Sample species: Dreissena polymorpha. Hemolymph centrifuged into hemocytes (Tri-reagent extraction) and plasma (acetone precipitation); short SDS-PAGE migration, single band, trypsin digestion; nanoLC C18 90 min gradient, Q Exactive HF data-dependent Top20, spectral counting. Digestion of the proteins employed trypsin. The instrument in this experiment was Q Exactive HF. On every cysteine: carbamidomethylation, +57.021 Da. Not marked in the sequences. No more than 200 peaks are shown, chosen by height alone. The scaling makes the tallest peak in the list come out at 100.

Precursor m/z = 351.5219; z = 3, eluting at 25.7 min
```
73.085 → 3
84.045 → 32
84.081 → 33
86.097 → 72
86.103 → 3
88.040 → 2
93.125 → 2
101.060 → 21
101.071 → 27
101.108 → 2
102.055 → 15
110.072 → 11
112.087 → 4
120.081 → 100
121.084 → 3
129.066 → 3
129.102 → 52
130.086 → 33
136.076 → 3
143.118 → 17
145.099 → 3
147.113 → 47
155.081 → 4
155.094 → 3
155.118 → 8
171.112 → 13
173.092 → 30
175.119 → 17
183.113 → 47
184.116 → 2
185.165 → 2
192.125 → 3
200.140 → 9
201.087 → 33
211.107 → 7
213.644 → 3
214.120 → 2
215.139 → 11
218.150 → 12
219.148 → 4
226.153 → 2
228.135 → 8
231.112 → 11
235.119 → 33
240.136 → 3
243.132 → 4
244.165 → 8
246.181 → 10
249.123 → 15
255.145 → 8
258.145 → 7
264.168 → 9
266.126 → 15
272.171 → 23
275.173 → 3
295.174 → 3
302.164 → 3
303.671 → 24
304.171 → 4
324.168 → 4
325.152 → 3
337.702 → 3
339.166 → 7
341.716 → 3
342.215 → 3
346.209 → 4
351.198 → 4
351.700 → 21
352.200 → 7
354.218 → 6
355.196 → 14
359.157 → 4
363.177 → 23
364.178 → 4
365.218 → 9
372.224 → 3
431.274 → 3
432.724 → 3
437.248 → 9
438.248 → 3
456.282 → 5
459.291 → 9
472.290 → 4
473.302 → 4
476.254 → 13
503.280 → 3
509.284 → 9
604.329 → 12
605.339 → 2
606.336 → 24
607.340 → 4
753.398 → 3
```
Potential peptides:
#1 VAEFPHQPK, firm, 99%
Chemical formula: C49H73N13O13; Calculated monoisotopic mass: 1051.5451 Da; Precursor mass error: -1.1 ppm; Intensity explained: 46%; Bond coverage: 7 of 8; Source protein: Prolyl endopeptidase (DPMN_021458, A0A9D4S9Z4); Residues: 220-228; Organism: Dreissena polymorpha; Measured neutral mass: 1051.544 Da
What each peak is:
y_1 147.11
y_2 244.17
y_3 372.22
y_4 509.28
y_4^2+ 255.15
y_5 606.34
y_5^2+ 303.67
y_6 753.40
b_2 171.11
y_1-H2O 129.10
y_1-NH3 130.09
y_2-H2O 226.15
y_3-NH3 355.20
y_7-H2O^2+ 432.72
a_2 143.12
internal-PHQ 363.18
imm(E-H2O) 84.05
imm(K-NH3) 84.08
imm(Q) 101.07
imm(K) 101.11
imm(E) 102.06
imm(H) 110.07
imm(F) 120.08
imm(F) 13C 121.08
y_5^2+ 13C 304.17
internal-PHQ 13C 364.18
y_5 13C 607.34